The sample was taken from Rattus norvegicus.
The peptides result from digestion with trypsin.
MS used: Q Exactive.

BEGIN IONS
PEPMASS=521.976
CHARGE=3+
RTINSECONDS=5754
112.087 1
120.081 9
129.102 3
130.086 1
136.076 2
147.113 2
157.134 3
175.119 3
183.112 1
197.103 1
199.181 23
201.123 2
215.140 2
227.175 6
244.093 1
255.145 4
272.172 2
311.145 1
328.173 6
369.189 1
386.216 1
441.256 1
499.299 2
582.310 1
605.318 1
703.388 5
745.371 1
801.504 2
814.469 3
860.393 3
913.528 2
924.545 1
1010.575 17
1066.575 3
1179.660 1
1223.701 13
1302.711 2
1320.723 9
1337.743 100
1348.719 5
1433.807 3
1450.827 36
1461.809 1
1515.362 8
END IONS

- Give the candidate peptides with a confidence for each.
  1. LLNGRPPLGFLNPR, 0.99

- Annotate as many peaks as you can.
  112.087 [Imm-R-NH3]; 120.081 [Imm-F]; 175.119 [y1]; 199.181 [a2]; 227.175 [b2]; 255.145 [y2-NH3]; 272.172 [y2]; 328.173 [NGR internal]; 369.189 [y3-NH3]; 386.216 [y3]; 441.256 [LNGR internal]; 499.299 [y4]; 703.388 [y6]; 913.528 [y8]; 1010.575 [y9]; 1223.701 [y11]; 1320.723 [y12-NH3]; 1337.743 [y12]; 1433.807 [y13-NH3]; 1450.827 [y13]

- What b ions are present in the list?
  b2.

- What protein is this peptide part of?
  Tripeptidyl-peptidase 1 (Tpp1, Q9EQV6), residues 493 to 506.

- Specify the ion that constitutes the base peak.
  m/z 1337.743 is labelled y12, which refers to the last 12 residues (NGRPPLGFLNPR), charge 1+.